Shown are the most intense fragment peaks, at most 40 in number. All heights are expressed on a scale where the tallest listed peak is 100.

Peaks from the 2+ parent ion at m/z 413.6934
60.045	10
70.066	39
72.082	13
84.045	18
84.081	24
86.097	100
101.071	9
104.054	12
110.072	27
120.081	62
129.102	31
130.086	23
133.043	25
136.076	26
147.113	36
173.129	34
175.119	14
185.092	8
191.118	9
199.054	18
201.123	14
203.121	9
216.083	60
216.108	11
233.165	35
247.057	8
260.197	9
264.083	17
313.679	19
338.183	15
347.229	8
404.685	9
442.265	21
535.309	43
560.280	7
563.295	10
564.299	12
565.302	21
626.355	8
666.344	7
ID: C(+57.02)MSTSLK
Confidence: 0.99
Chemical formula: C32H59N9O12S2 | Protein: SSU ribosomal protein S17E (QR46_3634, A0A132NQS1) | Location: 116-122 | Order not shown by the fragments: S3-T4
Labelled peaks:
147.113: y1
260.197: y2
347.229: y3
535.309: y5
666.344: y6
129.102: y1-18
130.086: y1-17
133.043: a1
264.083: a2
404.685: precursor-18^2
60.045: imm. S
84.081: imm. K-17
86.097: imm. L/I
104.054: imm. M

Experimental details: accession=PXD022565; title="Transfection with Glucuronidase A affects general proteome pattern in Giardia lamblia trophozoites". Source organism: Giardia duodenalis assemblage B. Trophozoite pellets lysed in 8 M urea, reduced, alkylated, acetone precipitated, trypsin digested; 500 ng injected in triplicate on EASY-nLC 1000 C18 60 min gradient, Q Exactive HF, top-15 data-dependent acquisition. Experimental condition: strain: WBC6; material: trophozoites; genotype: wild type (untransfected); medium: modified TYI-S-33. Proteins were proteolysed with trypsin. Tandem mass spectra were obtained on Q Exactive HF by means of HCD fragmentation.